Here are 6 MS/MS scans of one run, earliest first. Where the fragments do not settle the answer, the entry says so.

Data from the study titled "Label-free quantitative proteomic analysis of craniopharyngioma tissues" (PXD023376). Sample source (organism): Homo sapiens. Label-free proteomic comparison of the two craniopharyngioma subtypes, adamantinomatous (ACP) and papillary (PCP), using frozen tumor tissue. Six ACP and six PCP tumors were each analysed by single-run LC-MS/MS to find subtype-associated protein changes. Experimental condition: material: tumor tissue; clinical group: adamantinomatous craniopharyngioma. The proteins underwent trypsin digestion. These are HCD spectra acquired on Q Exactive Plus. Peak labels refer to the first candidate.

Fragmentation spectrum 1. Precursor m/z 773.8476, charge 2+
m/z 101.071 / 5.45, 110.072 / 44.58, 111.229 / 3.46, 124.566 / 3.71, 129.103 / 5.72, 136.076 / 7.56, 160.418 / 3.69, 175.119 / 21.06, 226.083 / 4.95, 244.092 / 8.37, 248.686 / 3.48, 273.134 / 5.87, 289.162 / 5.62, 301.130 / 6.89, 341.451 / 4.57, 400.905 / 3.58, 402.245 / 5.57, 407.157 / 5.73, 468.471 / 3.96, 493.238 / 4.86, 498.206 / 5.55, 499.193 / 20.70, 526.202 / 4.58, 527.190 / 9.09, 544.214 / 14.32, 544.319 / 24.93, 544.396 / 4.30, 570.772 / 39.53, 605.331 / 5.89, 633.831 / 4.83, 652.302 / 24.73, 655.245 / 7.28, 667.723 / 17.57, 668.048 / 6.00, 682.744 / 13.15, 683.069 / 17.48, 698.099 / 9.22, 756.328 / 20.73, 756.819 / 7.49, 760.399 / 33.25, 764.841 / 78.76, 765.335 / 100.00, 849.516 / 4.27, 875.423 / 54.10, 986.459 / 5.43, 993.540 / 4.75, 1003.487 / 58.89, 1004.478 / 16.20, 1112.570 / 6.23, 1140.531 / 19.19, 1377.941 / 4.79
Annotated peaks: prec-NH3++ at 765.335, prec-H2O++ at 764.841, y9 at 1003.487, y8 at 875.423, imm. H at 110.072, y10++ at 570.772, y7 at 760.399, y5 at 544.319, y11++ at 652.302, y1 at 175.119, y10 at 1140.531, b4 at 544.214, b4-NH3 at 527.190, b2 at 244.092, imm. Y at 136.076, b5-NH3 at 655.245, int(YH) at 301.130, int(YH-CO) at 273.134, b3 at 407.157, y2 at 289.162, y3 at 402.245, a1 at 101.071, y9-NH3 at 986.459, b2-H2O at 226.083, y9-H2O++ at 493.238, b4-H2O at 526.202
Candidate: QN(+0.98)YHQDSEAAINR - 95%
Modifications: deamidation on N2
Elemental formula: C63H95N21O25
Residues the ladder does not order: Q1-N2, S7-E8

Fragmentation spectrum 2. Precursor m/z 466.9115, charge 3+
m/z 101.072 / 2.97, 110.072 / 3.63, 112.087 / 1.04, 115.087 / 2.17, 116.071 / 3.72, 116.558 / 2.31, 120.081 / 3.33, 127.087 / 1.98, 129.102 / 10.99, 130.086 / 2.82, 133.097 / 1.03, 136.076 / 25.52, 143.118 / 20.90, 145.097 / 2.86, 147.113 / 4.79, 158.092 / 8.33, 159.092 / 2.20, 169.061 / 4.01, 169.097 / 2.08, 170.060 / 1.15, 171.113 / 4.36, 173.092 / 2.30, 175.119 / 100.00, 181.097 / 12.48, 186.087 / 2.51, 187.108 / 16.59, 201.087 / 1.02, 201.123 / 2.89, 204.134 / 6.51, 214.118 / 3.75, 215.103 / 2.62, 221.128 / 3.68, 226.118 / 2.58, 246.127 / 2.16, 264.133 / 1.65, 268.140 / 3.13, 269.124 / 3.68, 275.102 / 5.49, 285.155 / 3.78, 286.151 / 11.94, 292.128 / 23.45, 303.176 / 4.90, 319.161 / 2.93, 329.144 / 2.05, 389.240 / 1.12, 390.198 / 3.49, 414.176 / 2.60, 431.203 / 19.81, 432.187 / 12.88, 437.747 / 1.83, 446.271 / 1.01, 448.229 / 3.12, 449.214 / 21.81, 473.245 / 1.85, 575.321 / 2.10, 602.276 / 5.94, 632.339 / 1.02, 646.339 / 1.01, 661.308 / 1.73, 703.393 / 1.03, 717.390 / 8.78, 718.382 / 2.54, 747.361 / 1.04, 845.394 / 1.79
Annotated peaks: a2 at 143.118, y2-NH3 at 187.108, y1-H2O at 129.102, y2 at 204.134, y6 at 602.276, y1 at 147.113, b2 at 171.113, y4 at 390.198, y3 at 319.161, y1-NH3 at 130.086, y8 at 845.394
Candidate: GIVNAVKDPDAN(+0.98)GK - 95%
Modifications: deamidation on N12
Elemental formula: C59H99N17O22
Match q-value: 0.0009
Residues the ladder does not order: G1-I2, V3-V6, K7-D8, P9-D10

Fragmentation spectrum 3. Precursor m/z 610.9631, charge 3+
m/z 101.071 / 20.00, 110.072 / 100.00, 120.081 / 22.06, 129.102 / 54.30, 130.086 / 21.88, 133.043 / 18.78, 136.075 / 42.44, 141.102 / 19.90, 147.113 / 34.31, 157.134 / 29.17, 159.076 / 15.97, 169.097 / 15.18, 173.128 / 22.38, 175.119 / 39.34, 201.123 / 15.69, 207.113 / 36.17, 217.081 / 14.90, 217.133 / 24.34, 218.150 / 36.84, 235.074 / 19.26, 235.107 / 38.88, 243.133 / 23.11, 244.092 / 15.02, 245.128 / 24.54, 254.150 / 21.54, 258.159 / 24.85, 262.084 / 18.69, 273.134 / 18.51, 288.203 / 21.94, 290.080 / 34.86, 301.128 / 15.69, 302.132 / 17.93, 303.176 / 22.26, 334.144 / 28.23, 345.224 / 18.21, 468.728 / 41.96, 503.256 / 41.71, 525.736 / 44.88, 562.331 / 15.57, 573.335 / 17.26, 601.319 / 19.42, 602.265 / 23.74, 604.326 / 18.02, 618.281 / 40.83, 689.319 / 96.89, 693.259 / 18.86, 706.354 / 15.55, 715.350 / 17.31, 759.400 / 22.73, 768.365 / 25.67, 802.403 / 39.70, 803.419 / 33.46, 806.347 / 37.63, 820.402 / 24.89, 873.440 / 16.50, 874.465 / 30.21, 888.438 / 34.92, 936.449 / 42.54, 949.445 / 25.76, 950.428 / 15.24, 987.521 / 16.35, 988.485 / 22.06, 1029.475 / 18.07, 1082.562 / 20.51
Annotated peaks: y6 at 689.319, y4 at 503.256, y5 at 618.281, y7 at 802.403, y1 at 175.119, b5 at 602.265, y2 at 303.176, imm. Q at 101.071, imm. C(cam) at 133.043, b9 at 1029.475, b6 at 715.350, y8 at 873.440, y5-NH3++ at 301.128
Candidate: KQC(+57.02)ANLQN(+0.98)AIADAEQR - 85%; alternatively KQC(+57.02)ANLQ(+0.98)NAIADAEQR - 15%
Localization is not certain.
Modifications: carbamidomethylation on C3 and deamidation on N8
Elemental formula: C73H123N25O28S
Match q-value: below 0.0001
Residues the ladder does not order: K1-N5, Q7-N8, A13-E14

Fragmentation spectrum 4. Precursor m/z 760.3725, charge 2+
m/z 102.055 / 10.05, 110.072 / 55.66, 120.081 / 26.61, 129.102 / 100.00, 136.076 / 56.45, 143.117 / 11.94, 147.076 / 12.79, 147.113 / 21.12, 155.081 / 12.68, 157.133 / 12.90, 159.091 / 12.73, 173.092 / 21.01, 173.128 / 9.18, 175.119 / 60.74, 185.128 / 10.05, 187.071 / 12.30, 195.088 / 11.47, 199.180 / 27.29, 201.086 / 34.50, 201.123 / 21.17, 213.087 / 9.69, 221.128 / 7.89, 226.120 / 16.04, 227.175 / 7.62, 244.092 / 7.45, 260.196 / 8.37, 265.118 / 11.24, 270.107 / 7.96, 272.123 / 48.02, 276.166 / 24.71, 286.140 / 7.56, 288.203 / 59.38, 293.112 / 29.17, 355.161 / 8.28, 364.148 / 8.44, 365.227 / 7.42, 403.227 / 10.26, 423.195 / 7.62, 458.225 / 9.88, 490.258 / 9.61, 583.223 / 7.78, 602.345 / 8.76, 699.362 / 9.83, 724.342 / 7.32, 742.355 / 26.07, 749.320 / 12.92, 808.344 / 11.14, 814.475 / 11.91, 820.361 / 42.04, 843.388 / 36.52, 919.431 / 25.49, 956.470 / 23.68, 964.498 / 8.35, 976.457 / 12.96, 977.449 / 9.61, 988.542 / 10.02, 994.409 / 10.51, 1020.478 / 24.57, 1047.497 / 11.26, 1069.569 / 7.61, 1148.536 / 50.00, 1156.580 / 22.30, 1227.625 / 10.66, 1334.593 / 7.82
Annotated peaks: y1 at 175.119, y2 at 288.203, imm. Y at 136.076, imm. H at 110.072, y7 at 843.388, b2 at 293.112, y6 at 742.355, y8 at 956.470, y10 at 1156.580, a2 at 265.118, y11 at 1227.625, y3 at 403.227, imm. E at 102.055, b8++ at 458.225, y4 at 490.258, b3 at 364.148, y9 at 1069.569, y6-H2O at 724.342
Candidate: YEASILTHDSS(+27.99)IR - 80%; alternatively YEASILTHDS(+27.99)SIR - 5%
Localization is not certain.

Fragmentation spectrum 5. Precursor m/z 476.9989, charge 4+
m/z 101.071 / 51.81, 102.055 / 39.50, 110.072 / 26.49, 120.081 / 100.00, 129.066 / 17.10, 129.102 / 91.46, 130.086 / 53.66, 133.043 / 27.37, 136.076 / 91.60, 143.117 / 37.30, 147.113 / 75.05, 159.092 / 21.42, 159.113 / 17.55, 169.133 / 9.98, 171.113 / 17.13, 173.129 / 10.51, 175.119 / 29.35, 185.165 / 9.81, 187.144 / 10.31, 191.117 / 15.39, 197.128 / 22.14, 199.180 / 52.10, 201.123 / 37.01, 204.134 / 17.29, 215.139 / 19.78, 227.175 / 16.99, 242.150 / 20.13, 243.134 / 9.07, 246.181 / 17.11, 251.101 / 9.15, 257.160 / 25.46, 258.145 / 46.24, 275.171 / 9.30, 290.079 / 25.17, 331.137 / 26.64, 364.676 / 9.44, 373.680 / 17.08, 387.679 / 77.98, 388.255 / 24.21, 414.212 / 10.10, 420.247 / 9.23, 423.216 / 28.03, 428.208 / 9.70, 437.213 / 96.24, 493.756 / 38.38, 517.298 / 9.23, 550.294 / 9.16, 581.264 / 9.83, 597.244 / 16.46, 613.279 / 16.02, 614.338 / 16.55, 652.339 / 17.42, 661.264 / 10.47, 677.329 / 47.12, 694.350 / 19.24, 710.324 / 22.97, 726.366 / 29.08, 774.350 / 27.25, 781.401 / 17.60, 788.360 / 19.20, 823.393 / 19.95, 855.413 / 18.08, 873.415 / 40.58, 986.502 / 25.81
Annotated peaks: b7++ at 437.213, y1-H2O at 129.102, b6++ at 387.679, y1 at 147.113, y1-NH3 at 130.086, int(LL-CO) at 199.180, imm. Q at 101.071, y5 at 677.329, y2-NH3 at 258.145, b7 at 873.415, a1 at 102.055, b8++ at 493.756, imm. C(cam) at 133.043, b6 at 774.350, b5++ at 331.137, imm. H at 110.072, b8 at 986.502, y2-H2O at 257.160, int(C(+57.02)E) at 290.079, y3 at 388.255, int(QL) at 242.150, int(EI-CO) at 215.139, y6-NH3 at 788.360, b7-H2O at 855.413, int(LL) at 227.175, b5 at 661.264, b7-H2O++ at 428.208, y2 at 275.171, y4 at 517.298, b9++ at 550.294, int(EI) at 243.134
Candidate: EHEHQLVLLQC(+57.02)EIQK isolated at M+1 - 99%
Modifications: carbamidomethylation on C11
Elemental formula: C82H134N24O26S
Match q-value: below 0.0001
Residues the ladder does not order: E1-Q5

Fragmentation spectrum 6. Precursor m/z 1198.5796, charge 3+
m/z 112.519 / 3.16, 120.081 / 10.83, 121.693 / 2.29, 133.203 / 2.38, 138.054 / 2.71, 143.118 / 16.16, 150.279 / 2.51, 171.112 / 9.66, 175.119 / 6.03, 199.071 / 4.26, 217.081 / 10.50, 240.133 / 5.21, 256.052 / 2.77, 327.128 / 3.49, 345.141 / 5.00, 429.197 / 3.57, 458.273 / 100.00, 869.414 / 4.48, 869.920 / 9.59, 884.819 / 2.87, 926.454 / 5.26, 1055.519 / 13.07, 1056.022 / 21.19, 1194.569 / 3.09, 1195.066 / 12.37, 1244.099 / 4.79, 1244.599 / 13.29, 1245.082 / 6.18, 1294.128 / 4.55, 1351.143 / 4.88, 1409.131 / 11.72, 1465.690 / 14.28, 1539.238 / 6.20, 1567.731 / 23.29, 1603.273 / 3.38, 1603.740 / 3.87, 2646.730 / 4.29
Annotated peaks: y4 at 458.273, b29++ at 1567.731, y19++ at 1056.022, a2 at 143.118, y26++ at 1465.690, y22++ at 1244.599, y21++ at 1195.066, y25++ at 1409.131, imm. F at 120.081, int(SE) at 217.081, b2 at 171.112, y15++ at 869.920, y27++ at 1539.238, y1 at 175.119, y16++ at 926.454, b3-H2O at 240.133, int(SEAG) at 345.141, y23++ at 1294.128, int(SE-H2O) at 199.071, int(DDVV) at 429.197, y29++ at 1603.273
Candidate: GISEAGFLDDVVYDSTALGPGYDRPFQ(+0.98)FDPSVR isolated at M+2 - 90%
Modifications: deamidation on Q27
Elemental formula: C162H235N39O54
Residues the ladder does not order: G1-I2, S3-E4, A5-G6, Y13-D14, S15-A17, G19-D29, P30-V32